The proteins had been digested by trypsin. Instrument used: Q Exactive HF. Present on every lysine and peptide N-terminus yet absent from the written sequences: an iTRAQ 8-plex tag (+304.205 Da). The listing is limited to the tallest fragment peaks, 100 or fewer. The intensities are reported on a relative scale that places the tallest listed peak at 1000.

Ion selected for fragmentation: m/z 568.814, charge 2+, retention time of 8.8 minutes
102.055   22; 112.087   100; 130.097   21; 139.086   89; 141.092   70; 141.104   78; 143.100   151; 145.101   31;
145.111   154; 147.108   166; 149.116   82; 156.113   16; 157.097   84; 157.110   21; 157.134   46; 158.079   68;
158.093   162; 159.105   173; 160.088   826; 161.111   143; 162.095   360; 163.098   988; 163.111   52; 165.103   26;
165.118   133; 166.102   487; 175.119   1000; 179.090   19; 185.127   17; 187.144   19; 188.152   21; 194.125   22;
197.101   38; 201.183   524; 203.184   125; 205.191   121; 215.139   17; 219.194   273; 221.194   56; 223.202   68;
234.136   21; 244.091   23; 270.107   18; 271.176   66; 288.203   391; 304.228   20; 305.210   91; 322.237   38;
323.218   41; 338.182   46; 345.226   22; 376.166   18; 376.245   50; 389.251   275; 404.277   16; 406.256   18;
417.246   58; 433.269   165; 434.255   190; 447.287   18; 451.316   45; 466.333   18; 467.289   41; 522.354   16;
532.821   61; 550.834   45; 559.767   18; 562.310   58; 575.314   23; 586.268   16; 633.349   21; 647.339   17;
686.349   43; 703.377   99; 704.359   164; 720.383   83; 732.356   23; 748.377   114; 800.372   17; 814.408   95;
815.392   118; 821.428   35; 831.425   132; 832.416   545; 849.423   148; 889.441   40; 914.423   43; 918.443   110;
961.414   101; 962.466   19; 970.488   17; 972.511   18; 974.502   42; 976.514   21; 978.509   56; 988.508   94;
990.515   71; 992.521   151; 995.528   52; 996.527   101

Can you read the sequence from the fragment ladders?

Precursor record: m/z 568.814 | charge 2+ | neutral mass 1135.613 Da.

Stepping through the y ions from the C-terminus, beginning from water plus a proton (19.018):
y1 175.119: +156.101 = R
y2 288.203: +113.084 = L/I
y3 389.251: +101.048 = T
y ion 575.314: +186.063 = a gap that could be W, or A + D, or E + G
y ion 703.377: +128.063 = Q
The gap from the last y ion to the whole peptide (MH+) is 433.24, which corresponds to E with the terminal +304.21

b-ion series, N-terminus onward, starting at 1.007 (a proton):
b1 434.255: +433.248 = E with the terminal +304.21
b2 562.310: +128.055 = Q
b3 633.349: +71.039 = A
b4 748.377: +115.028 = D
b5 849.423: +101.046 = T
Subtracting water and the last b ion from MH+: 269.19 = a gap that could be L/I + R

For the matched peptide, EQADTIR, the calculated mass is 1135.614 Da. Note that the steps do not separate L from I.

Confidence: 99%
Annotated peaks:
102.055	Imm-E
112.087	Imm-R-NH3
157.110	y1-H2O
158.093	y1-NH3
175.119	y1
271.176	y2-NH3
288.203	y2
305.210	whole tag
389.251	y3
406.256	a1
434.255	b1
562.310	b2
575.314	y5
633.349	b3
686.349	y6-NH3
703.377	y6
720.383	a4
748.377	b4
821.428	a5
849.423	b5